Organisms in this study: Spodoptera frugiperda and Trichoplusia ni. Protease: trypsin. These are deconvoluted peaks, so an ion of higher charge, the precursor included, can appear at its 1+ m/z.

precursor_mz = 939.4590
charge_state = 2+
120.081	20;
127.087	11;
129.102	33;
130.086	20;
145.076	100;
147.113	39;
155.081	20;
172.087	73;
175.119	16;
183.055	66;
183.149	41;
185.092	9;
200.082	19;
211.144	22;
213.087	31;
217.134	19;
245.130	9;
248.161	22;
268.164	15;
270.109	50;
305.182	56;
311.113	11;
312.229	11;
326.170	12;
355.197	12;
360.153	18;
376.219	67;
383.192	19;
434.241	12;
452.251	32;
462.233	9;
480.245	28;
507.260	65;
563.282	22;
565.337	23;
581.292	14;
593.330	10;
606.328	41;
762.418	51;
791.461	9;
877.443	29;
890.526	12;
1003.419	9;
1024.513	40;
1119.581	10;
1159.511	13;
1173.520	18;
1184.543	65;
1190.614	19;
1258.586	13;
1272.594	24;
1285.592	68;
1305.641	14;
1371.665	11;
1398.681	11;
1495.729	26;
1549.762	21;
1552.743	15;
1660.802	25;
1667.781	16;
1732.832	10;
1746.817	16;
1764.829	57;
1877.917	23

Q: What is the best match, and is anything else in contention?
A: IPDGPLTC[Carbamidomethyl]FDGVVMAGTK
Conf.: secure

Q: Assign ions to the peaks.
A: 120.081 (F immonium), 127.087 (int. GP-CO), 129.102 (y1-H2O), 130.086 (y1-NH3), 147.113 (y1), 155.081 (int. GP), 183.149 (a2), 185.092 (int. PD-CO), 211.144 (b2), 213.087 (int. PD), 248.161 (y2), 268.164 (int. GPL), 270.109 (int. PDG), 305.182 (y3), 326.170 (b3), 355.197 (a4), 376.219 (y4), 383.192 (b4), 452.251 (a5), 462.233 (b5-H2O), 480.245 (b5), 507.260 (y5), 565.337 (a6), 581.292 (int. PDGPLT), 593.330 (b6), 606.328 (y6), 762.418 (y8), 877.443 (y9), 1024.513 (y10), 1173.520 (b11), 1184.543 (y11), 1272.594 (b12), 1285.592 (y12), 1371.665 (b13), 1398.681 (y13), 1495.729 (y14), 1552.743 (y15), 1667.781 (y16), 1746.817 (y17-H2O), 1764.829 (y17), 1877.917 (p)

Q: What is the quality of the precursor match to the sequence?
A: Error -1.5 ppm vs. calculated m/z 939.4604.

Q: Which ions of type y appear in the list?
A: y1, y2, y3, y4, y5, y6, y8, y9, y10, y11, y12, y13, y14, y15, y16 and y17.